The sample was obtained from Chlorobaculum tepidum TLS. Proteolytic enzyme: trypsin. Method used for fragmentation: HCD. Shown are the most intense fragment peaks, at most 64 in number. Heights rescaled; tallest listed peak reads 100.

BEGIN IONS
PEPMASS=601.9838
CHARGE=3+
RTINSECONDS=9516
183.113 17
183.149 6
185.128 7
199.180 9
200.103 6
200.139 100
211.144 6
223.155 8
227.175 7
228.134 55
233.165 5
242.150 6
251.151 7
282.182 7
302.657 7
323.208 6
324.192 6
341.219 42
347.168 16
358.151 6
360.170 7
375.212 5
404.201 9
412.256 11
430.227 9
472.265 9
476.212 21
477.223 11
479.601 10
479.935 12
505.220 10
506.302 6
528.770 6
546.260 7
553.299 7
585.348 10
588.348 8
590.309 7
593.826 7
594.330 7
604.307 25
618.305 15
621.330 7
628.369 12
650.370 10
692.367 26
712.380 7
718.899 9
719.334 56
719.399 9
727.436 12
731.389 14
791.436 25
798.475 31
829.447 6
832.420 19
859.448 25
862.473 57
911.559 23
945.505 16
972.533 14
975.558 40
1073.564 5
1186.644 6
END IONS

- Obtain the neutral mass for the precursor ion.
  First m/z − 1.00728, then × 3: 1802.930 Da.

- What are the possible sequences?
  FGYHIIQLIDKEGDR, 0.99

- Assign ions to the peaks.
  302.657	y5^2
347.168	y3
358.151	GYH internal
360.170	y6^2
430.227	b7^2
476.212	y4
477.223	a4
479.601	y12^3
479.935	y12^3+i
505.220	b4
528.770	y9-NH3^2
590.309	a5
593.826	y10^2
594.330	y10^2+i
604.307	y5
618.305	b5
650.370	y11^2
718.899	y12^2
719.334	y6
719.399	y12^2+i
731.389	b6
832.420	y7
859.448	b7
945.505	y8
972.533	b8
1073.564	y9
1186.644	y10
Likely also present: NLLAVADM[Oxidation]LVK, charge 2, m/z 601.84; its peaks: b2 228.134, b3 341.219, b4 412.256, y4 506.302, y5 621.330, y6 692.367, y7 791.436, y8 862.473, y9 975.558